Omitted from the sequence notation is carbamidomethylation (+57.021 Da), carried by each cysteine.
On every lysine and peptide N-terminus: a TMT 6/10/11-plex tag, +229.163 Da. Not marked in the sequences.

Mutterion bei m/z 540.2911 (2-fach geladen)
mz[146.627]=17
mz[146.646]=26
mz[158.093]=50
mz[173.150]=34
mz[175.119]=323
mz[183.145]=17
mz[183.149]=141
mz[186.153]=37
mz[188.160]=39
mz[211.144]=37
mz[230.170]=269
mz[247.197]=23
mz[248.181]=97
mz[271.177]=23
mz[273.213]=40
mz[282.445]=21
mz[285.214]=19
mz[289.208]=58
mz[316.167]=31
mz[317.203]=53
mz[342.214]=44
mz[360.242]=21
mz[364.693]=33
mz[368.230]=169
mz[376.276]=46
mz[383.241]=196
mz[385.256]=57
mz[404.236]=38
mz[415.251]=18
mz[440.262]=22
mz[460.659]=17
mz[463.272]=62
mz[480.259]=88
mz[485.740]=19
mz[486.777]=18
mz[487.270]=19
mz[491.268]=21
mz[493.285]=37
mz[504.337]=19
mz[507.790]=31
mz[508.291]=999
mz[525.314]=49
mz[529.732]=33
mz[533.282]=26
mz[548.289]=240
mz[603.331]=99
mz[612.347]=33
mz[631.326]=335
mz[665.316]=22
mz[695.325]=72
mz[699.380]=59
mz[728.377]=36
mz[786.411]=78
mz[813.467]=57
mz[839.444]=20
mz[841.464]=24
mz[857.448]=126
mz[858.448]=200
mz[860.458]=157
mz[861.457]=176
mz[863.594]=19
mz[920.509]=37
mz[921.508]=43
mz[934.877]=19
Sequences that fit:
#1 SSSGM[Oxidation]PIR	firm
Modifications: oxidation on M5 | Chemical formula: C41[13C]4H79N12[15N]O15S | Theoretical neutral mass: 1078.5644 Da | Precursor mass error: +3.0 ppm | Protein: Beta-adducin (Add2, Q9QYB8) | Location: 471-478 | Species: Mus musculus
Explained peaks:
- 158.093: y1-NH3
- 175.119: y1
- 230.170: cleaved tag
- 271.177: y2-NH3
- 289.208: a1
- 317.203: b1
- 368.230: y3-NH3
- 385.256: y3
- 404.236: b2
- 463.272: a3
- 491.268: b3
- 508.291: precursor-CH4SO²⁺
- 525.314: y5-CH4SO
- 548.289: b4
- 612.347: y6-CH4SO
- 631.326: b5-CH4SO
- 695.325: b5
- 699.380: y7-CH4SO
- 728.377: b6-CH4SO
- 841.464: b7-CH4SO

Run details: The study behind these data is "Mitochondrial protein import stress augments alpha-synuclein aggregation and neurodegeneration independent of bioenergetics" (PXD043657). The sample was obtained from Mus musculus. Sample conditions: material: spinal cord, Triton X-100 insoluble fraction; extract: 0.5% Triton X-100 insoluble fraction. The proteins had been digested by trypsin. Measurements were performed with Orbitrap Fusion Lumos as the instrument.